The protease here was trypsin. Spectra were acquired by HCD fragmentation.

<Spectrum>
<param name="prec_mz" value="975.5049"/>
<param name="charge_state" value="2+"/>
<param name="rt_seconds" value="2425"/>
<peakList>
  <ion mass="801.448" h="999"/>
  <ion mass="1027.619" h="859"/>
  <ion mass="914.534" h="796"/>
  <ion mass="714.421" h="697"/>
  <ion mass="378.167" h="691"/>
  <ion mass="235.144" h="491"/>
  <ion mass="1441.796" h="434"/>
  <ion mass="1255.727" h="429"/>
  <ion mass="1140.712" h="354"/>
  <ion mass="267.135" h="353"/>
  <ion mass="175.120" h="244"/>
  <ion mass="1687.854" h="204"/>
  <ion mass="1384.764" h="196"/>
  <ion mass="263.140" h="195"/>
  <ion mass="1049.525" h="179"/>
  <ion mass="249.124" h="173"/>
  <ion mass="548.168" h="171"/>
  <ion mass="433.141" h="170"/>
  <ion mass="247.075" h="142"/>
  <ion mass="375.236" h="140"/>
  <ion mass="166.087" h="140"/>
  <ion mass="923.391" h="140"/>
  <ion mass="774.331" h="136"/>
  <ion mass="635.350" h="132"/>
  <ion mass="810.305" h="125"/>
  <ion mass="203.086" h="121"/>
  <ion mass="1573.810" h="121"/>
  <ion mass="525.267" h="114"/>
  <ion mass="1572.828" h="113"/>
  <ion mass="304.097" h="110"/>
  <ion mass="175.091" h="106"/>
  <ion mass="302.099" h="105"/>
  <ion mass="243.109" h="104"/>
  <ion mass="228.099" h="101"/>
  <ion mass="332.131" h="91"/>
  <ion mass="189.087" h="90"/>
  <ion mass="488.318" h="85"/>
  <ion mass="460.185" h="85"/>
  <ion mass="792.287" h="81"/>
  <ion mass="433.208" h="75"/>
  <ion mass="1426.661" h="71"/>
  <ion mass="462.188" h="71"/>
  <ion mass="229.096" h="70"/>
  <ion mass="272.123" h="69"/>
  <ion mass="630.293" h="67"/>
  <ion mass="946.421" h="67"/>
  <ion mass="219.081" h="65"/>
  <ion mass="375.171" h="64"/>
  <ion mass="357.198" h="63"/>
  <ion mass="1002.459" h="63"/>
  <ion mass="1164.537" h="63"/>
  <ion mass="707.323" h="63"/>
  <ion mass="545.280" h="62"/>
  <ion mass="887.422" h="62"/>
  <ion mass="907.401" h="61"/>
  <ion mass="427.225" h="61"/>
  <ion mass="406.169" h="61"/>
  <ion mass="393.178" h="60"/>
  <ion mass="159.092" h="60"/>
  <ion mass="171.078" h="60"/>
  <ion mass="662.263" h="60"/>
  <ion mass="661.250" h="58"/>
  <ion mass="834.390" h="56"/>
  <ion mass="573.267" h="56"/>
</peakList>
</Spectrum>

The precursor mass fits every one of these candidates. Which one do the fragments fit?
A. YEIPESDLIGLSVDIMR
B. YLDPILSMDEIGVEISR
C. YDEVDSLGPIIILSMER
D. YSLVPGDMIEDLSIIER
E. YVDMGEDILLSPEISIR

YVDMGEDILLSPEISIR, labeled E. b and y ions matched in the spectrum: 1 for A, 2 for B, 1 for C, 1 for D and 17 for E.

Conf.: confident, 99%
Identified fragments:
- 801.448: y(7)
- 1027.619: y(9)
- 914.534: y(8)
- 714.421: y(6)
- 378.167: b(3)
- 235.144: a(2)
- 1441.796: y(13)
- 1255.727: y(11)
- 1140.712: y(10)
- 175.120: y(1)
- 1687.854: y(15)
- 1384.764: y(12)
- 263.140: b(2)
- 433.141: internal DMGE
- 247.075: internal DM
- 375.236: y(3)
- 923.391: b(8)
- 810.305: b(7)
- 1572.828: y(14)
- 304.097: internal DMG
- 302.099: internal GED
- 488.318: y(4)
- 792.287: b(7)-H2O
- 219.081: internal DM-CO